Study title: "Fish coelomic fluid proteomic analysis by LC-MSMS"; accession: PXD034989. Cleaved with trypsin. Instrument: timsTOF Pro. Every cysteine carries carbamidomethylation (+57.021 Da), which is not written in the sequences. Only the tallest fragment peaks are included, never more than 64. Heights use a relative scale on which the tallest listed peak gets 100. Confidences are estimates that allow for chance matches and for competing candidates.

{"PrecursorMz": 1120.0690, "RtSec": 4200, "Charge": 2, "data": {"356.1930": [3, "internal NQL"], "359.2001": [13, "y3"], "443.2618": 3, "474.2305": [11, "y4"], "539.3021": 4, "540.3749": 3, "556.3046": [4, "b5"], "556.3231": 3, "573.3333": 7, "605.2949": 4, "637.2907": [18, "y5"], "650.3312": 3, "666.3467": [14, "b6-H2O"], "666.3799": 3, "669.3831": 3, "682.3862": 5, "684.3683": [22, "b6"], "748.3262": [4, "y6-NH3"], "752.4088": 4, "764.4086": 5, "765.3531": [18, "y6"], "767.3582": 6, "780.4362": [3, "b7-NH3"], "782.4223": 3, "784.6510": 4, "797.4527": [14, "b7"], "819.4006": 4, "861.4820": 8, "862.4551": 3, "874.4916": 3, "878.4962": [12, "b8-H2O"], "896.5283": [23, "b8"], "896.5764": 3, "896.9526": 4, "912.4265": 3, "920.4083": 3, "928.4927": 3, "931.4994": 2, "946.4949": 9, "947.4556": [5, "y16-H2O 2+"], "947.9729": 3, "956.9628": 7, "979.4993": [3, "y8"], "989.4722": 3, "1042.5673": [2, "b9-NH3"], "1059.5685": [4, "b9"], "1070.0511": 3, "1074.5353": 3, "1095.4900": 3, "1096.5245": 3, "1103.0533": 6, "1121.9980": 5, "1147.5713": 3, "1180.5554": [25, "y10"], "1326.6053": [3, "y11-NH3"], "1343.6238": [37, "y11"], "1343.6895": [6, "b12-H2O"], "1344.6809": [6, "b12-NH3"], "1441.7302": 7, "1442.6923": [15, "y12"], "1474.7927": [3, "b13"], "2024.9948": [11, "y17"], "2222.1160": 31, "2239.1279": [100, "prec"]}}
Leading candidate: TIINNQLVYSNTLQYDPSR (firm)
Formula: C98H155N27O33
Monoisotopic mass: 2238.1281 Da
Precursor error: -2.1 ppm
Measured neutral mass: 2238.123 Da